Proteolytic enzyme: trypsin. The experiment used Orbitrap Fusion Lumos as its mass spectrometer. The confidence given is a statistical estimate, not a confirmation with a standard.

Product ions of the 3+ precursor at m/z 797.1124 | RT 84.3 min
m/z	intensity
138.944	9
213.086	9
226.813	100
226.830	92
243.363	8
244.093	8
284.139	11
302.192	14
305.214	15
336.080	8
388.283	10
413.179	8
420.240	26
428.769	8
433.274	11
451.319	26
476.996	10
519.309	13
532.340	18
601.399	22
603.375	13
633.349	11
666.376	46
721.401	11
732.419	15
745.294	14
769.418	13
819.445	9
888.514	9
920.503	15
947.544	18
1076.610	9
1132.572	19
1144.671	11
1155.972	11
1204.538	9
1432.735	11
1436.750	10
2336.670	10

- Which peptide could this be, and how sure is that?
  1) [+304.2071]-QVAESTPDIPK[+304.2071]APWEI	0.99

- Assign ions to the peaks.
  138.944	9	?
213.086	9	?
226.813	100	?
226.830	92	?
243.363	8	?
244.093	8	?
284.139	11	?
302.192	14	?
305.214	15	cleaved tag
336.080	8	?
388.283	10	?
413.179	8	?
420.240	26	?
428.769	8	?
433.274	11	b1
451.319	26	?
476.996	10	?
519.309	13	?
532.340	18	b2
601.399	22	?
603.375	13	b3
633.349	11	?
666.376	46	?
721.401	11	?
732.419	15	b4
745.294	14	?
769.418	13	?
819.445	9	b5
888.514	9	?
920.503	15	b6
947.544	18	?
1076.610	9	?
1132.572	19	b8
1144.671	11	y7
1155.972	11	?
1204.538	9	?
1432.735	11	?
1436.750	10	?
2336.670	10	?

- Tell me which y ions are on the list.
  y7.

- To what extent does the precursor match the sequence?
  Using the theoretical m/z of 797.1135, one obtains an error of -1.4 ppm.

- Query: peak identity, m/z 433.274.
  m/z 433.274: b1, the first residue (Q), charge 1+.